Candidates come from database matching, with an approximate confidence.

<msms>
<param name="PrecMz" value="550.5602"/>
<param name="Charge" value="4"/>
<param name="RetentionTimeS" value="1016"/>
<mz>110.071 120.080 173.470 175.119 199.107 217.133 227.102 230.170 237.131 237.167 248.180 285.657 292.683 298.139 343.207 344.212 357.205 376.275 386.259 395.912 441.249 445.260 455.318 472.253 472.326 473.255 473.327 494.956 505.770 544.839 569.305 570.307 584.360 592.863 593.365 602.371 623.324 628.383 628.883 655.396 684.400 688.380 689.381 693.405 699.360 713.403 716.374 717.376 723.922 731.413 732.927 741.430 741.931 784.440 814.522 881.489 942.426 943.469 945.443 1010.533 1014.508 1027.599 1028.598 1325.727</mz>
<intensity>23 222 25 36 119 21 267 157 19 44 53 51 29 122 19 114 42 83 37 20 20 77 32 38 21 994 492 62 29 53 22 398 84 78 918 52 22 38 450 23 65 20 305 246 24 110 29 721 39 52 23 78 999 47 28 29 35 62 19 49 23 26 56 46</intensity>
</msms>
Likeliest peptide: (tmt)-NEPFPEAPK(tmt)EEPK(tmt)
Probability correct: 99%
Alternatives: -
Modified residues: a TMT 6/10/11-plex tag on the N-terminus, a TMT 6/10/11-plex tag on K9 and a TMT 6/10/11-plex tag on K13
Precursor error: -3.4 ppm
Matched intensity: 88%
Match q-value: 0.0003
Source protein: Reticulon-like protein (CTHT_0038600, G0S8M4)
Position in protein: 325-337
Observed mass: 2198.212 Da
Residues whose order the peaks leave open: none
Identified fragments: y9++ 741.93, b2 473.26, y6++ 593.37, b4 717.38, y2 473.33, y7++ 628.88, b3 570.31, a4 689.38, int. EP 227.10, y8++ 693.41, F immonium 120.08, tag ion 230.17, int. PEA 298.14, int. EP-CO 199.11, b1 344.21, y4-H2O 713.40, y3-H2O 584.36, y1 376.28, a2 445.26, y8-H2O++ 684.40, b6 943.47, y9+++ 494.96, y5++ 544.84, y3 602.37, y4 731.41, y2++ 237.17, y4-H2O++ 357.21, y2-H2O 455.32, int. PEAPK(tmt)E 881.49, y3-H2O++ 292.68, b4-H2O 699.36, int. EAPK(tmt) 655.40, b7 1014.51, y9-H2O++ 732.93, y6+++ 395.91

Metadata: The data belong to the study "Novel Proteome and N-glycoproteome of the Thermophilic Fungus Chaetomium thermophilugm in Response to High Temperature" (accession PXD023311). The sample was prepared from Thermochaetoides thermophila. Enzyme: trypsin. MS/MS on Q Exactive Plus, fragmentation by HCD.